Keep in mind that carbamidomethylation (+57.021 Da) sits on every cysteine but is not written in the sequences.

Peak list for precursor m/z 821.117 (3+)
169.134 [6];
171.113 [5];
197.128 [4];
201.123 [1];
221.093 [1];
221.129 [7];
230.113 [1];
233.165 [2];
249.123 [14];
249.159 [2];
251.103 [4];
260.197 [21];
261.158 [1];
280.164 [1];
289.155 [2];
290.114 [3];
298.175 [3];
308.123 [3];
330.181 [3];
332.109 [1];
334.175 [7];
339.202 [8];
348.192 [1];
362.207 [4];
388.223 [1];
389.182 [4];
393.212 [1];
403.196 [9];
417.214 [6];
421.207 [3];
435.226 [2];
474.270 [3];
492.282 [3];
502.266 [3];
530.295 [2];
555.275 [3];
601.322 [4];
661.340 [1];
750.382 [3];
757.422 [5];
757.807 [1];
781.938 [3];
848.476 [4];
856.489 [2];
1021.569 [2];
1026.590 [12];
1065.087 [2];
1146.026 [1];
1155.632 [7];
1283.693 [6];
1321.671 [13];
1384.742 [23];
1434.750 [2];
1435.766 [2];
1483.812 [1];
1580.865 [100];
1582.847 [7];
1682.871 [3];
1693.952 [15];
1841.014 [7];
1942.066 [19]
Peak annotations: [(260.197, "y2 +LK"), (601.322, "y5 +PED"), (757.422, "y6 +R"), (856.489, "y7 +V"), (1026.590, "y9 +GL"), (1155.632, "y10 +E"), (1283.693, "y11 +Q"), (1384.742, "y12 +T"), (1483.812, "y13 +V"), (1580.865, "y14 +P"), (1693.952, "y15 +L"), (1841.014, "y16 +F"), (1942.066, "y17 +T"), (171.113, "b2 +LG"), (334.175, "b3 +Y"), (421.207, "b4 +S"), (781.938, "y14-18^2+"), (403.196, "b4-18"), (502.266, "b5-18"), (750.382, "b7-18"), (393.212, "a4"), (169.134, "internal-PV-28"), (197.128, "internal-PV"), (201.123, "internal-VT"), (221.093, "internal-GY"), (221.129, "internal-TF-28"), (230.113, "internal-TQ"), (233.165, "internal-FL-28"), (249.123, "internal-TF"), (251.103, "internal-YS"), (261.158, "internal-FL"), (280.164, "internal-PVT-18"), (290.114, "internal-GYS-18"), (298.175, "internal-PVT"), (308.123, "internal-GYS"), (330.181, "internal-VTF-18"), (348.192, "internal-VTF"), (362.207, "internal-TFL"), (435.226, "internal-SVTF"), (555.275, "internal-PVTQE")]
What it could be:
- LGYSVTFLPVTQEGLVRPEDLK (almost certain)
Modifications: none; Chemical formula: C113H181N27O34; Bonds covered: 16 of 21; Residues whose order the peaks leave open: L1-G2, G14-L15, P18-D20, L21-K22

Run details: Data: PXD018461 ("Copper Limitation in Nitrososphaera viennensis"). organism=Nitrososphaera viennensis EN76. Recorded for this sample: strain: EN76; material: cells; treatment: copper limitation (TETA chelator); time: 13 days; extract: TRIzol protein extract. The digesting enzyme was trypsin. The peptides were measured on Q Exactive Plus. Where isotope peaks gave a fragment's charge, it was converted to its singly charged m/z.